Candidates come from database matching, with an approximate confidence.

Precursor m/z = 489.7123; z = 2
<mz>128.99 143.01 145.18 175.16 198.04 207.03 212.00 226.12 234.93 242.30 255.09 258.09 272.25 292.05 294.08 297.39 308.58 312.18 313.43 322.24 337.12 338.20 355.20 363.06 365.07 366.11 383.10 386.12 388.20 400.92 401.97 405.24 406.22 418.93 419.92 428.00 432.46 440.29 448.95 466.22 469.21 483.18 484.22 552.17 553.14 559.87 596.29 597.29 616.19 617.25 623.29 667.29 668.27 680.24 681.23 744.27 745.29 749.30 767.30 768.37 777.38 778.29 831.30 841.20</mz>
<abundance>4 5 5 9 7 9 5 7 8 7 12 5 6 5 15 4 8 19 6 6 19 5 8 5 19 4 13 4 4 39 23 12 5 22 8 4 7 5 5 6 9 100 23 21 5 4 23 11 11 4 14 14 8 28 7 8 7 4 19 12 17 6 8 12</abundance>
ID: not identified
Measured neutral mass: 977.410 Da

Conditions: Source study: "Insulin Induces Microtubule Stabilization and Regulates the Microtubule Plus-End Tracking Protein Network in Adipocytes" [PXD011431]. The study covers Rattus norvegicus and Mus musculus. Fragment tolerance: 0.5 m/z.